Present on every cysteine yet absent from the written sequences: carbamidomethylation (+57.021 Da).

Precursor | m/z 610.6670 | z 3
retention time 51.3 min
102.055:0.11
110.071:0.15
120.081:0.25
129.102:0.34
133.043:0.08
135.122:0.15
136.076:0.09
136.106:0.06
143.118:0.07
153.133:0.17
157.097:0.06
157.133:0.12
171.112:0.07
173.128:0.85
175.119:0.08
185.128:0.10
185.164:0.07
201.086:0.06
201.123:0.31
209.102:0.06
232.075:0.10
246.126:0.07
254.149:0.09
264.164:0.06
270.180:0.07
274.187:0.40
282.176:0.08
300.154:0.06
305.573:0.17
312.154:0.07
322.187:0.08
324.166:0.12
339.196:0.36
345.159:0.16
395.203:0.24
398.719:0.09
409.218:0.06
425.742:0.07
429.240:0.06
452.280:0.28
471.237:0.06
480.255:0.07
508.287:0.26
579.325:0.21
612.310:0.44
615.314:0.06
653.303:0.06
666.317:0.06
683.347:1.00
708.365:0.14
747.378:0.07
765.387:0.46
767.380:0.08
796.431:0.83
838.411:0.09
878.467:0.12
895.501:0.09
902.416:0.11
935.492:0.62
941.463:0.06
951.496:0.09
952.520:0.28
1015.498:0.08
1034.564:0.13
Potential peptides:
- VSHALAEGLGVIACIGEK[Label:13C(6)]	confident
Monoisotopic mass: 1828.9812 Da
Matched intensity: 71%
Bond coverage: 15 of 17
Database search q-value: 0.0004
Taxon: Mus musculus
Order taken from the database: V1-H3
Peak assignments:
mz,ion
153.13,y1 +K[Label:13C(6)]
282.18,y2 +E
339.20,y3 +G
452.28,y4 +I
612.31,y5 +C
683.35,y6 +A
796.43,y7 +I
398.72,y7 2+
895.50,y8 +V
952.52,y9 +G
324.17,b3 +VSH
395.20,b4 +A
508.29,b5 +L
579.33,b6 +A
708.37,b7 +E
765.39,b8 +G
878.47,b9 +L
935.49,b10 +G
1034.56,b11 +V
135.12,y1-H2O
136.11,y1-NH3
264.16,y2-H2O
666.32,y6-NH3
747.38,b8-H2O
129.10,internal GV-CO
143.12,internal GL-CO
157.10,internal GV
157.13,internal AL-CO
171.11,internal GL
185.13,internal AL
201.09,internal AE
209.10,internal HA
232.08,internal AC
270.18,internal LGV
300.15,internal EGL
322.19,internal HAL
345.16,internal IAC
409.22,internal SHAL
102.06,imm E
110.07,imm H
133.04,imm C(cam)

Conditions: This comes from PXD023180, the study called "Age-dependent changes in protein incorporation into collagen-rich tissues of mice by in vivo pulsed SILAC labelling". Biological source: Mus musculus. The sample: treatment: pulsed SILAC heavy lysine diet. Cleavage enzyme: trypsin. Fragmentation technique: HCD.